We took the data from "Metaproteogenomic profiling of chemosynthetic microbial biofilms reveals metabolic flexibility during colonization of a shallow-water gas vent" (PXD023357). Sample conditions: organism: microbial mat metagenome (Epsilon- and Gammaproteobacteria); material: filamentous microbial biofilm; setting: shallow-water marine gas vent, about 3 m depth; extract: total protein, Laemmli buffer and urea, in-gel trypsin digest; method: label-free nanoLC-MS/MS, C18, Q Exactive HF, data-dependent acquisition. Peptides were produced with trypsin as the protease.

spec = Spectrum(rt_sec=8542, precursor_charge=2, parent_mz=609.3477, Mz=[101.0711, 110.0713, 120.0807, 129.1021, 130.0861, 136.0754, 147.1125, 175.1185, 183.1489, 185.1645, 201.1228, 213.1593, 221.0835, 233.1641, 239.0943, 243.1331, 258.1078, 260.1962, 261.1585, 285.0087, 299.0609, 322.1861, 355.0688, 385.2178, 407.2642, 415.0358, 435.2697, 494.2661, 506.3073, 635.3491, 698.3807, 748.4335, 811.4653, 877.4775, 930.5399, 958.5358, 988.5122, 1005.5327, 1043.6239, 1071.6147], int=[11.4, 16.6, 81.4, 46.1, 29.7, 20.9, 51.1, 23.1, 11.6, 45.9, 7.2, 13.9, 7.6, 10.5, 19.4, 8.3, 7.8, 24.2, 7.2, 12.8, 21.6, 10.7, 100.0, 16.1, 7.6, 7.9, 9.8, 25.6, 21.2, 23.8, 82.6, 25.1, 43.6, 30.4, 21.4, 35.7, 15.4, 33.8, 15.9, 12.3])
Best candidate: IVQELE(me)GLFR
Probability: 30%
Other candidates: something else (70%)
Precursor neutral mass: 1216.681 Da
Assignments: Imm-Q (101.0711), Imm-F (120.0807), y1 (175.1185), a2 (185.1645), b2 (213.1593), y2 (322.1861), y3 (435.2697), y8-H2O++ (494.2661), y5 (635.3491), y6 (748.4335), y7 (877.4775), y8-NH3 (988.5122), y8 (1005.5327)